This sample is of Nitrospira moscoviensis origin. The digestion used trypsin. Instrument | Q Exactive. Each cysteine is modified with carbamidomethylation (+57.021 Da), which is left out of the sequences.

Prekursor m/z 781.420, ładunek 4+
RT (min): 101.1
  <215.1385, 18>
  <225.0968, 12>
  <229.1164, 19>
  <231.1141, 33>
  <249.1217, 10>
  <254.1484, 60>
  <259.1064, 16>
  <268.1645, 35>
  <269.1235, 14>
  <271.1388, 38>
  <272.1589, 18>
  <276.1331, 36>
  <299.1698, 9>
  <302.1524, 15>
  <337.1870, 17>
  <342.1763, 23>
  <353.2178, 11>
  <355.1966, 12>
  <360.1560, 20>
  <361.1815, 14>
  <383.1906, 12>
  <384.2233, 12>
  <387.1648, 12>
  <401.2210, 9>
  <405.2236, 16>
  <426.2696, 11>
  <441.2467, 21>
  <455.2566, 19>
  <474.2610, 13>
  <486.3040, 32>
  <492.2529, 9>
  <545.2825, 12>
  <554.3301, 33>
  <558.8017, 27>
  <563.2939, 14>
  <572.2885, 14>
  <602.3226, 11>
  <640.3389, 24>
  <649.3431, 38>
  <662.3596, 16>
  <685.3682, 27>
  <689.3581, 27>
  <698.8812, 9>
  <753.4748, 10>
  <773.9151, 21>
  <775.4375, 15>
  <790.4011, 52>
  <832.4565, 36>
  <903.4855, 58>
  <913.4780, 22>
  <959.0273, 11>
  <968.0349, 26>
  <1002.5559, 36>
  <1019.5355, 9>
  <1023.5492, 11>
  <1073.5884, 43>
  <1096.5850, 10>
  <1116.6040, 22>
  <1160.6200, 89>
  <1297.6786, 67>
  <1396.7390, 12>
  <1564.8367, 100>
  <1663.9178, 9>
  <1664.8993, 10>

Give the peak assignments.
y3 at 361.1815 | y4 at 474.2610 | y5 at 602.3226 | y6 at 689.3581 | y7 at 790.4011 | y8 at 903.4855 | y9 at 1002.5559 | y10 at 1073.5884 | y11 at 1160.6200 | y12 at 1297.6786 | y12^2 at 649.3431 | y13 at 1396.7390 | y13^2 at 698.8812 | y15 at 1564.8367 | y16 at 1663.9178 | y16^2 at 832.4565 | y19^2 at 968.0349 | b4 at 384.2233 | b5 at 455.2566 | b6 at 554.3301 | b7 at 685.3682 | b9 at 913.4780 | y12-H2O^2 at 640.3389 | y15-H2O^2 at 773.9151 | y19-H2O^2 at 959.0273 | y20-NH3^2 at 1023.5492 | y21-H2O^2 at 1096.5850 | internal-TI at 215.1385 | internal-HS at 225.0968 | internal-VE at 229.1164 | internal-VM at 231.1141 | internal-GTI-H2O at 254.1484 | internal-VPA at 268.1645 | internal-AAQ at 271.1388 | internal-GTI at 272.1589 | internal-FQ at 276.1331 | internal-QAV at 299.1698 | internal-AVM at 302.1524 | internal-AAQA at 342.1763 | internal-MVE at 360.1560 | internal-AVMV at 401.2210 | internal-PAVH at 405.2236 | internal-PAVHS at 492.2529 | internal-PAVHSA at 563.2939

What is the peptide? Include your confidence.
LAAQAVMVEFQGTIVPAVHSAVLTSQIGER 99%